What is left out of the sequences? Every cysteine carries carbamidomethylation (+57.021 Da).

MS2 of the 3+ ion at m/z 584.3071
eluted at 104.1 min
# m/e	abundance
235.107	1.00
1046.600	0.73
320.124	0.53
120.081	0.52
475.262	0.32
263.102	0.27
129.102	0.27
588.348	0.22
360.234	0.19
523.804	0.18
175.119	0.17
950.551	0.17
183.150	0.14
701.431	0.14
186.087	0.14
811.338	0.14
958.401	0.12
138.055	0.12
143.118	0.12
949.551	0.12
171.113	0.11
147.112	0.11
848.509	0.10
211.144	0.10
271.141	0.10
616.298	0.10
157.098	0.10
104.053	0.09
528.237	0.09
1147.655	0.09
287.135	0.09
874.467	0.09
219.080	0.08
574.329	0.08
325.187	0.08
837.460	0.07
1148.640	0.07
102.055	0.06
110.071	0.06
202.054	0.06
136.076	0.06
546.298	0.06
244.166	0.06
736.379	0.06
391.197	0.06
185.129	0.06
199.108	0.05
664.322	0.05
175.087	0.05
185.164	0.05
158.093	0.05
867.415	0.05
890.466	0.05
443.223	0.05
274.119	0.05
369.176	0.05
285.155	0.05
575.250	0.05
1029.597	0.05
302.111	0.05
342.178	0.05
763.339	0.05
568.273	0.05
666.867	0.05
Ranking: {"DFGVNATPTFLIN[Deamidated]GKR": 0.65, "DFGVNATPTFIIN[Deamidated]GKR": 0.30}
I/L variants: identical fragment masses.
What each peak is (best match):
175.12: y1+
360.23: y3+
475.26: y4+
588.35: y5+
701.43: y6+
848.51: y7+
949.55: y8+
1046.60: y9+
523.80: y9++
1147.66: y10+
574.33: y10++
666.87: y12++
263.10: b2+
320.12: b3+
158.09: y1-NH3+
302.11: b3-H2O+
235.11: a2+
129.10: int GV-CO
157.10: int GV
171.11: int TP-CO
186.09: int NA
199.11: int TP
271.14: int GVN
285.16: int VNA
287.14: int NAT
342.18: int GVNA
120.08: F immonium

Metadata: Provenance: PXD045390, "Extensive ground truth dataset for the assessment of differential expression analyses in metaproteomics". Cleavage enzyme: trypsin. Instrument: Orbitrap Exploris 480; fragmentation: HCD.